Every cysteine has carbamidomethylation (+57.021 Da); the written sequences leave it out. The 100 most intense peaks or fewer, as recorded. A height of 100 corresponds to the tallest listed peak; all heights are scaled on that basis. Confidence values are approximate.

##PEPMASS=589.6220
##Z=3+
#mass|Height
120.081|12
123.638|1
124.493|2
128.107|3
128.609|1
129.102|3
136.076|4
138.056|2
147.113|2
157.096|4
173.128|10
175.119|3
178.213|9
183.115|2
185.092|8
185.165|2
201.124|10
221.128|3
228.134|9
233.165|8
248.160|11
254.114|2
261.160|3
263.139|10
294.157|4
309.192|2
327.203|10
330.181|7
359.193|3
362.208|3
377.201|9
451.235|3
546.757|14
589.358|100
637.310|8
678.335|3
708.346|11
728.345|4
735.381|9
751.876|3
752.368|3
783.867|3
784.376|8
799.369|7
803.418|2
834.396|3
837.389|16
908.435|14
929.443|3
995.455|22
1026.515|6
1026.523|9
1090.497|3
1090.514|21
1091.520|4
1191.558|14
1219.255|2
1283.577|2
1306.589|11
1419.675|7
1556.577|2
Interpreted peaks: y10 at 1090.51, y11 at 1191.56, imm F at 120.08, y12 at 1306.59, a2 at 173.13, b2 at 201.12, y7-CH4SO at 735.38, y7 at 799.37, y13 at 1419.68, b3-H2O at 330.18, y10-CH4SO at 1026.52, y10 isotope at 1091.52, y6 at 728.35, y1 at 175.12, y14++ at 783.87, internal TFL at 362.21, y15++ at 834.40, y14-CH4SO++ at 751.88, b2-H2O at 183.12
Best hit: VTFLDTPGHAAFTSM(+15.99)R
ID confidence: 99%
Modified residues: oxidation on M15 | Molecular formula: C78H119N21O24S | Calculated monoisotopic mass: 1765.8458 Da | Matched intensity: 29%

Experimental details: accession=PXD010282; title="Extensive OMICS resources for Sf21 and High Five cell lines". Species listed for the study: Spodoptera frugiperda and Trichoplusia ni. Peptides were produced with trypsin as the protease. The software merged each recognised isotope cluster into one peak at charge 1.